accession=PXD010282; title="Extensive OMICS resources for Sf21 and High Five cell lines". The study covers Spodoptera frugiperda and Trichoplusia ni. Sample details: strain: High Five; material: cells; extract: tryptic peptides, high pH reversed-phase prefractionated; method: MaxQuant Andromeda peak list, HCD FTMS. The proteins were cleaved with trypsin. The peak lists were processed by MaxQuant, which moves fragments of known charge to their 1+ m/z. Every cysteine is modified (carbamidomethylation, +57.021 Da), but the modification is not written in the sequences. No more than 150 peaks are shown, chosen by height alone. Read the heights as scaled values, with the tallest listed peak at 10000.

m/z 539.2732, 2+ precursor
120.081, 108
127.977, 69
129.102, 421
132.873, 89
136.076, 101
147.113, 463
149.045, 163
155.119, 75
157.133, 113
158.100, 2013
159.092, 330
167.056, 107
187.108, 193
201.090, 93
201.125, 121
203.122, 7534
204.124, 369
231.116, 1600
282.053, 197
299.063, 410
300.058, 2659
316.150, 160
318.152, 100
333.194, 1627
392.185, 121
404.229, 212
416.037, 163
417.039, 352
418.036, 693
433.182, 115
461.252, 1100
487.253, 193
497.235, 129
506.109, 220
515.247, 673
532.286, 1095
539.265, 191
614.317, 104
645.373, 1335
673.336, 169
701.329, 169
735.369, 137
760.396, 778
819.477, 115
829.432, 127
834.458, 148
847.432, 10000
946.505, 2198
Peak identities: 147.113 -> y1 +K | 333.194 -> y2 +W | 404.229 -> y3 +A | 461.252 -> y4 +G | 532.286 -> y5 +A | 645.373 -> y6 +I | 760.396 -> y7 +D | 847.432 -> y8 +S | 946.505 -> y9 +V | 231.116 -> b2 +MV | 318.152 -> b3 +S | 433.182 -> b4 +D | 129.102 -> y1-H2O | 829.432 -> y8-H2O | 203.122 -> a2 | 187.108 -> internal VS | 316.150 -> internal SDI | 159.092 -> imm. W | 204.124 -> a2 iso1
Peptide call: MVSDIAGAWK [almost certain]
Monoisotopic mass: 1076.5325 Da
Bond coverage: 9 of 9
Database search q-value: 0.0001
Residues whose order the peaks leave open: none